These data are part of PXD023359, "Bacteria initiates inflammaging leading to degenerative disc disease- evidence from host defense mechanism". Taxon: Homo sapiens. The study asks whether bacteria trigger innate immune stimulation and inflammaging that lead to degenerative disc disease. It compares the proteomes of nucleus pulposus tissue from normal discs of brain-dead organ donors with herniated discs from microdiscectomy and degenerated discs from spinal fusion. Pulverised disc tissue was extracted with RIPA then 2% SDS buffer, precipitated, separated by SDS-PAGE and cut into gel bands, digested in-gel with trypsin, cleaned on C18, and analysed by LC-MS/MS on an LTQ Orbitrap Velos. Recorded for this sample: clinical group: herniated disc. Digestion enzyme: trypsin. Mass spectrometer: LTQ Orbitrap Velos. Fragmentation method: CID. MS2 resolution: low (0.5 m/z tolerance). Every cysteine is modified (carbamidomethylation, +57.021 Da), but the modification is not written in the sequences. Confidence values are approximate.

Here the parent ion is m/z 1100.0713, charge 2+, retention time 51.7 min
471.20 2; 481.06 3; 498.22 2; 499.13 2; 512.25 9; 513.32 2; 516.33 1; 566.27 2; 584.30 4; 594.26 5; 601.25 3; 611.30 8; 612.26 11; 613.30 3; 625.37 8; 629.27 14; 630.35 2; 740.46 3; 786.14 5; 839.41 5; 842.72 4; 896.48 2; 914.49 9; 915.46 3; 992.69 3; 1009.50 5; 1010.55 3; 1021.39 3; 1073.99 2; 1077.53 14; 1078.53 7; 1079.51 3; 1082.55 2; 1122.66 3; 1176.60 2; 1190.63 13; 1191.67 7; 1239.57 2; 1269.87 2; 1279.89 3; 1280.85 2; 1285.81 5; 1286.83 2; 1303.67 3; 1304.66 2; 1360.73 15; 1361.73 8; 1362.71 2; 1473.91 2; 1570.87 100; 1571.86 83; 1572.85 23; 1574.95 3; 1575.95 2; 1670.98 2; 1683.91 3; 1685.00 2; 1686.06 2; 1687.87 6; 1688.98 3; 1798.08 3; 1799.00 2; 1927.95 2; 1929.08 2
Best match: no peptide assigned
Neutral mass: 2198.128 Da